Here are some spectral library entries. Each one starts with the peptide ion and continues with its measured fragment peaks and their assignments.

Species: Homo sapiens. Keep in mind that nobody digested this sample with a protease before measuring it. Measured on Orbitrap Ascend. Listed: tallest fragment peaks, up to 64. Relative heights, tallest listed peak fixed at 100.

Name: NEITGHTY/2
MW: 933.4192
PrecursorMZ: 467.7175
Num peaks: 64
110.071 18 imm. H
129.066 5
136.076 6 imm. Y
157.061 7
167.093 5 internal-GH-CO
171.076 7
181.061 12
182.081 6 y1
184.074 9
185.056 11
195.088 18 internal-GH
197.129 5 internal-IT-H2O
198.087 9
199.072 16
215.139 5 internal-IT
216.098 68 a2
226.082 46 b2-H2O
239.114 11 internal-HT
244.093 51 b2
283.129 10 y2
289.633 4 y5++
294.145 4
295.129 12
296.136 38 internal-TGH
298.140 4
312.156 9
323.125 6
326.171 4
327.144 5
340.151 5 b3-NH3
357.176 15 b3
377.122 4
379.173 5
381.225 13
397.184 24 internal-TGHT
402.177 25 y3-H2O
409.219 14 internal-ITGH
420.188 21 y3
420.681 8
441.688 4
449.106 4
450.211 3
459.199 23 precursor-NH3++
477.210 26 y4
492.256 6
510.268 22
520.253 4
548.245 4
555.242 11
560.246 44 y5-H2O
578.258 100 y5
649.297 4
655.320 3
673.331 52 y6-H2O
691.341 74 y6
705.309 4
802.374 5 y7-H2O
812.359 9
820.386 7 y7
830.368 19
835.361 7
880.395 7
900.374 9
935.201 7
Certainty: 0.99

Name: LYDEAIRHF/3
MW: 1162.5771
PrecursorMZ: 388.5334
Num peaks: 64
110.071 11 imm. H
111.044 8
118.123 6
119.049 7
120.081 31 imm. F
121.065 5
129.055 8
136.076 64 imm. Y
137.060 6
139.075 6
149.045 17
151.075 5
155.070 9
165.091 6
167.070 5
181.086 6
183.081 5
195.102 5
217.082 14
223.064 46
225.043 14
233.092 9
245.077 13
249.161 11 a2
251.103 9
268.978 9
271.134 5
275.128 9
279.098 11
281.051 44
285.010 22
289.109 6
289.144 11
299.061 10
299.129 9
303.146 6 y2
305.102 10
307.155 15
316.113 6 internal-DEA
317.139 28
317.173 13
325.109 6
325.164 7
331.165 9
335.113 5
335.149 49
335.186 15
353.161 29
353.197 5
355.070 98
370.138 11
370.168 19
370.202 9
370.260 5
371.110 6
377.703 8 y6-H2O++
459.246 12 y3
525.754 6 y8++
572.330 21 y4
585.300 6
643.368 42 y5
772.409 31 y6
775.355 100
887.440 41 y7
Certainty: 0.99

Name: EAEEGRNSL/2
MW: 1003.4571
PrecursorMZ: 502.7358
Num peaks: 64
129.102 2
130.050 1
132.102 2 y1
135.035 1
149.045 24
155.082 10
163.061 2
167.055 1
173.092 8 a2
183.077 6 b2-H2O
201.087 2 b2
213.087 1
219.134 3 y2
221.085 12
239.095 1
241.082 5
259.093 3
281.051 100
283.030 1
284.124 2
299.062 33
312.120 5 b3-H2O
319.138 3
326.967 4
328.143 2
331.100 2
339.093 2
341.018 12
344.976 11
352.634 2
358.996 1
359.029 7
362.132 1
386.912 1
415.037 44
419.178 1
428.181 1 b8-H2O++
466.838 1
470.688 3
489.278 2 y4
493.191 1
493.680 1
493.732 2 precursor-H2O++
494.503 1
529.274 5 y5-NH3
532.594 1
546.300 31 y5
563.266 1
637.274 1
640.302 1
655.283 3
657.335 2 y6-H2O
658.320 4 y6-NH3
662.573 1
675.343 28 y6
768.332 5 b7-H2O
786.371 4 y7-H2O
804.382 19 y7
827.364 1
837.360 3
855.362 6 b8-H2O
856.353 4
875.424 2 y8
985.453 5
Certainty: 0.99

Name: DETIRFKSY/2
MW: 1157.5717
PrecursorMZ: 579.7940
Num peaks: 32
112.330 13
119.184 13
129.103 22
136.062 17
136.076 32 imm. Y
152.057 15
165.055 14
166.087 14
173.129 15
176.159 12
182.082 32 y1
184.073 16
217.082 48 a2
245.078 19 b2
251.103 14 y2-H2O
269.114 35 y2
355.072 29
357.069 71
421.224 19
439.235 19
457.667 15
457.756 28 y7++
489.258 37 b8++
506.345 16
515.268 23
522.736 17
570.788 37 precursor-H2O++
646.408 23
700.381 33 y5
762.375 21 b6
890.473 100 b7
914.513 42 y7
Certainty: 0.99

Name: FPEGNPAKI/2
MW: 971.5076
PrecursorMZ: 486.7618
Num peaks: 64
119.049 5
120.081 27 imm. F
123.044 3
129.102 33
132.102 5 y1
133.086 5
136.076 27
147.045 4
165.055 20
166.086 6
173.129 5
182.081 32
199.108 4
205.100 3
207.113 5
215.139 3
217.083 5
217.135 8 a2
245.078 3
245.130 5 b2
253.119 5
260.198 10 y2
265.119 3
283.129 19
297.193 3 internal-PAK
319.139 3
356.685 4
363.166 5
398.167 7 internal-PEGN
425.205 4
426.198 4
428.288 7 y4
430.250 3
444.209 6
451.141 4
451.175 4
469.151 4
469.189 5
469.229 23
472.794 3
474.218 3
545.235 9 b5
549.231 6
557.292 7
558.295 12
566.259 7 internal-PEGNPA
576.252 5
599.351 7 y6
601.312 4
688.332 4
689.336 11
710.381 5 y7-H2O
713.326 11 b7
714.400 8
727.403 4
728.396 22 y7
730.342 4
771.355 4
772.370 6
793.320 5
825.449 100 y8
841.415 3 b8
842.441 4
972.514 16 precursor
Certainty: 0.99

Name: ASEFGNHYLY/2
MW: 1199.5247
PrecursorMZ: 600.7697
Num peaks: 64
110.072 7 imm. H
118.086 8
119.049 11
120.081 40 imm. F
123.044 6
131.082 11 a2
133.086 28
136.076 79 imm. Y
141.066 11 b2-H2O
147.044 6
152.057 7
159.077 10 b2
165.055 44
173.129 8
177.112 14
182.081 57 y1
189.124 18
199.072 10
199.181 11
207.114 8
217.082 9
231.113 6
233.093 5
270.108 21 b3-H2O
288.118 9 b3
295.166 11 y2
301.129 6
309.131 9 internal-GNH
329.150 19
415.256 7
439.694 6
472.195 14 internal-GNHY
496.236 10
503.306 100
520.334 27
544.295 7
546.253 6
567.237 8
582.272 11
585.279 14
595.288 6 y4
619.263 18
641.366 6
657.840 6
721.219 6
730.300 9
732.347 17
743.314 14 b7
748.305 12
766.354 21 y6
843.378 9
878.386 10 a8
906.379 46 b8
913.421 49 y7
920.476 9
948.423 10
974.504 17
991.471 8 a9
1002.466 8
1019.461 27 b9
1036.364 24
1042.461 16 y8
1181.415 11
1199.431 43
Certainty: 0.99